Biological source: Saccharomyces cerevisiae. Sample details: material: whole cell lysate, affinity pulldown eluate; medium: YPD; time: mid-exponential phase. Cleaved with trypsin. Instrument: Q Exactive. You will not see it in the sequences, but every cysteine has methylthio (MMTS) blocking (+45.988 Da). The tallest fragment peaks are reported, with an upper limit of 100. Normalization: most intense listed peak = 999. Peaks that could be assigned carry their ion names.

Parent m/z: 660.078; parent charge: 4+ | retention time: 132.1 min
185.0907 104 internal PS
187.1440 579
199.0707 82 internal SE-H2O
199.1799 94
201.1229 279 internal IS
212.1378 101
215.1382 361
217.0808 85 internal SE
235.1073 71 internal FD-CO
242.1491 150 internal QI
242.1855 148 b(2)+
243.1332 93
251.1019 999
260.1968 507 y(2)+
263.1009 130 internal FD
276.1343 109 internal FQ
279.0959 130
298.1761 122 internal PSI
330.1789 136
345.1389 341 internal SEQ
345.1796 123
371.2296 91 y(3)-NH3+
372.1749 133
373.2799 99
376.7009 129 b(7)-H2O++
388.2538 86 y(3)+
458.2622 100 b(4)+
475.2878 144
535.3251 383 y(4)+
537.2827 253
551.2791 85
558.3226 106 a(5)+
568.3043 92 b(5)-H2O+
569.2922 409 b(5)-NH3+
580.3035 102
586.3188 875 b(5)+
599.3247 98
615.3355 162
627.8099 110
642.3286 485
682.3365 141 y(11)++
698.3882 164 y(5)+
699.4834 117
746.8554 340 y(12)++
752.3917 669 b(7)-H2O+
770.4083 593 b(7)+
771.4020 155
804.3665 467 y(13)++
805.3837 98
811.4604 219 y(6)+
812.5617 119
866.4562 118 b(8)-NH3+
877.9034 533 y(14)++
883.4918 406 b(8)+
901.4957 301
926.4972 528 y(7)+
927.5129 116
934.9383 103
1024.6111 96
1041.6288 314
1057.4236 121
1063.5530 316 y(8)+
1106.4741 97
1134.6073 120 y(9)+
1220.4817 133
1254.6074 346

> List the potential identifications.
{"KISEQPSIFDENDAHDLYFQIK": "almost certain"}

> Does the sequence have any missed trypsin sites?
Number missed: 1, directly after K1.

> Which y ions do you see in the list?
y2, y3, y4, y5, y6, y7, y8, y9, y11, y12, y13 and y14.

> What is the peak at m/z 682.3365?
Identity of m/z 682.3365: y(11)++ - the last 11 residues (NDAHDLYFQIK), charge 2+.